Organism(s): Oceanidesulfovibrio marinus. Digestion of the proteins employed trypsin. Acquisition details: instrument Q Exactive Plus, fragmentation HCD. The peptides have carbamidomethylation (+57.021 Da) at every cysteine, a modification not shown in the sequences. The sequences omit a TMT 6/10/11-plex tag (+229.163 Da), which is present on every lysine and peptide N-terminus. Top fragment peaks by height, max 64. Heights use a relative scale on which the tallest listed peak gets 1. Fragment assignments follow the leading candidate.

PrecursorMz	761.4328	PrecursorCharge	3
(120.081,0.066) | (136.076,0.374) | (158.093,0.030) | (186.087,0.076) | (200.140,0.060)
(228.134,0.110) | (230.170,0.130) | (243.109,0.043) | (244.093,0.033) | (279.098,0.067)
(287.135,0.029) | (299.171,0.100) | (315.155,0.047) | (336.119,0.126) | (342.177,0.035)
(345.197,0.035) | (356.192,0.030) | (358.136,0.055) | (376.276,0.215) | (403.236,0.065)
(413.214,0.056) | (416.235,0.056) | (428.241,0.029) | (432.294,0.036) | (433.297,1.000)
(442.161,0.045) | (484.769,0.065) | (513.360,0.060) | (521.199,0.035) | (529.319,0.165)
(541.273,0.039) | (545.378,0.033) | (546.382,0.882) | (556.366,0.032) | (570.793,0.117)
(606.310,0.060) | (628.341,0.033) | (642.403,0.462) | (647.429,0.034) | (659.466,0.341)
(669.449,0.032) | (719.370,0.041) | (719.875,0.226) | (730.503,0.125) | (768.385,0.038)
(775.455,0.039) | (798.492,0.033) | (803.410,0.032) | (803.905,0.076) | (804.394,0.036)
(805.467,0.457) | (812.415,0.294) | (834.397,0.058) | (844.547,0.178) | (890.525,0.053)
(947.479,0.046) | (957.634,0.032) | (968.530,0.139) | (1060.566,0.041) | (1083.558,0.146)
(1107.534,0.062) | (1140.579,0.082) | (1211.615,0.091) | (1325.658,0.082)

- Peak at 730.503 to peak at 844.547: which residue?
  The residue mass of asparagine (N) is 114.043, which matches the gap of 114.044.

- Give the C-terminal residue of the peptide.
  That is lysine (K).

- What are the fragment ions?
  376.276 y1
433.297 y2
546.382 y3
659.466 y4
730.503 y5
844.547 y6
957.634 y7
345.197 b1
416.235 b2
529.319 b3
642.403 b4
805.467 b5
968.530 b6
1083.558 b7
1140.579 b8
1211.615 b9
1325.658 b10
158.093 int. AN-CO
186.087 int. AN
200.140 int. NL-CO
228.134 int. NL
243.109 int. GAN
244.093 int. DGA
279.098 int. YD
299.171 int. ANL
336.119 int. YDG
342.177 int. NLN
356.192 int. GANL
358.136 int. DGAN
413.214 int. ANLN
442.161 int. YYD
136.076 Y immonium
230.170 intact tag

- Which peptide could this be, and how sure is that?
  DALLYYDGANLNAILGK (prob. 99%)